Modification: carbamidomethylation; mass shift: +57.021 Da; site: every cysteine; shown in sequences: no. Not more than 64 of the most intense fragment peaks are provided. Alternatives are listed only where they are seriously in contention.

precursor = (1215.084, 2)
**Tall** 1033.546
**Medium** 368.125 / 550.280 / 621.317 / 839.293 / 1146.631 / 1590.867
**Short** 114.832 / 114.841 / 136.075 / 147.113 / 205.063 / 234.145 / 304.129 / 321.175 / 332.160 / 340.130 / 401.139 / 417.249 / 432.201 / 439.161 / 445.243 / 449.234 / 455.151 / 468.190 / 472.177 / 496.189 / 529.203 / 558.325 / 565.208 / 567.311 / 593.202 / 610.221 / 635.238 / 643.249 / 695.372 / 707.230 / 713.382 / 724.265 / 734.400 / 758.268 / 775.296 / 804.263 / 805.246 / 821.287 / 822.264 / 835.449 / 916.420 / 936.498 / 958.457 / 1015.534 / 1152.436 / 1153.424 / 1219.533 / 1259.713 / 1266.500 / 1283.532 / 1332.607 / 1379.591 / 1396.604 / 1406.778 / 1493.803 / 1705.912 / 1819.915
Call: M(ox)GYAGNNDPSFIIPTTIATQSSK
Conf.: near certain, 99%
Bonds covered: 21 of 22
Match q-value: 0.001
Protein match: Actin-related protein 3 (arpC, P42528)
Species: Dictyostelium discoideum
Observed mass: 2428.153 Da
Assignments:
136.075  imm Y
147.113  y1
205.063  b2
234.145  y2
304.129  b3-CH4SO
321.175  y3
332.160  int PSF
340.130  a3
368.125  b3
401.139  int GNND
432.201  y4-NH3
439.161  b4
445.243  int PSFI
449.234  y4
468.190  a5
496.189  b5
550.280  y5
558.325  int PSFII
593.202  b6-NH3
610.221  b6
621.317  y6
695.372  y13-NH3^2+
724.265  b7
734.400  y7
775.296  b8-CH4SO
821.287  b8-H2O
822.264  b8-NH3
835.449  y8
839.293  b8
936.498  y9
1015.534  y10-H2O
1033.546  y10
1146.631  y11
1152.436  b11-H2O
1153.424  b11-NH3
1219.533  b12-CH4SO
1259.713  y12
1266.500  b12-NH3
1283.532  b12
1332.607  b13-CH4SO
1379.591  b13-NH3
1396.604  b13
1406.778  y13
1493.803  y14
1590.867  y15
1705.912  y16
1819.915  y17

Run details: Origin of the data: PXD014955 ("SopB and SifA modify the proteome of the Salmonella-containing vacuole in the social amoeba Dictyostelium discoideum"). The study's record names Dictyostelium discoideum and Salmonella enterica subsp. enterica serovar Typhimurium str. 14028S. Conditions of this sample: fraction: gel slice 6. Proteolytic enzyme: trypsin. The mass spectrometer used was Q Exactive, with HCD as the fragmentation method.